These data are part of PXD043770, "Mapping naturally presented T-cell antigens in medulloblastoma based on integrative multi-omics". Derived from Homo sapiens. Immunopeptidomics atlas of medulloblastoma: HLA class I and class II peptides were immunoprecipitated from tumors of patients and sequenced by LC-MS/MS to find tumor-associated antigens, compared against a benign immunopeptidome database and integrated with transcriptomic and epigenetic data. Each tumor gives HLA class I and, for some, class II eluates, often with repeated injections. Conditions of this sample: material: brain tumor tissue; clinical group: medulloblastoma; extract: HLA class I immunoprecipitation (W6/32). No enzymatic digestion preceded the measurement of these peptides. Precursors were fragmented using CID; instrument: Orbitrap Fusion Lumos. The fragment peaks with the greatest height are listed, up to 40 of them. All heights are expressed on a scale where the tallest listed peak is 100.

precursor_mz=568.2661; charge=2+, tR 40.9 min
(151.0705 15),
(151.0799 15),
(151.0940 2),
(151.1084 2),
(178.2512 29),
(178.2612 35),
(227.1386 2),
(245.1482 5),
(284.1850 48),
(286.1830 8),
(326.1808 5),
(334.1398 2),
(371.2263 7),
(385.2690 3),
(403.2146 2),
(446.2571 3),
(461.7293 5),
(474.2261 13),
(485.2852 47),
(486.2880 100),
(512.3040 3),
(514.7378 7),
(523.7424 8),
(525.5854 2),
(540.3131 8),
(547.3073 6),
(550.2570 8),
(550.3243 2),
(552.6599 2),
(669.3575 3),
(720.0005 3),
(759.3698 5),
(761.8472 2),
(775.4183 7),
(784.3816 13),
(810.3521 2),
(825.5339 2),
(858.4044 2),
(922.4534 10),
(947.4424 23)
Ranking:
1) STYDETLHVA, 0.99
Precursor mass error: -1.5 ppm
Intensity explained: 18%
Backbone bonds with an ion: 6 of 9
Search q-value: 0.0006
From protein: Kinesin-like protein KIF20A (KIF20A, O95235)
Protein's organism: Homo sapiens
Stretches of unproven order: S1-T2, T6-L7, H8-V9
Assigned peaks:
(151.0705 15) = unassigned,
(151.0799 15) = unassigned,
(151.0940 2) = unassigned,
(151.1084 2) = unassigned,
(178.2512 29) = unassigned,
(178.2612 35) = unassigned,
(227.1386 2) = unassigned,
(245.1482 5) = unassigned,
(284.1850 48) = unassigned,
(286.1830 8) = unassigned,
(326.1808 5) = y3,
(334.1398 2) = b3-H2O,
(371.2263 7) = unassigned,
(385.2690 3) = unassigned,
(403.2146 2) = unassigned,
(446.2571 3) = unassigned,
(461.7293 5) = unassigned,
(474.2261 13) = y8++,
(485.2852 47) = unassigned,
(486.2880 100) = unassigned,
(512.3040 3) = unassigned,
(514.7378 7) = b9-H2O++,
(523.7424 8) = b9++,
(525.5854 2) = unassigned,
(540.3131 8) = y5,
(547.3073 6) = unassigned,
(550.2570 8) = unassigned,
(550.3243 2) = unassigned,
(552.6599 2) = unassigned,
(669.3575 3) = y6,
(720.0005 3) = unassigned,
(759.3698 5) = unassigned,
(761.8472 2) = unassigned,
(775.4183 7) = unassigned,
(784.3816 13) = y7,
(810.3521 2) = b7,
(825.5339 2) = unassigned,
(858.4044 2) = unassigned,
(922.4534 10) = unassigned,
(947.4424 23) = y8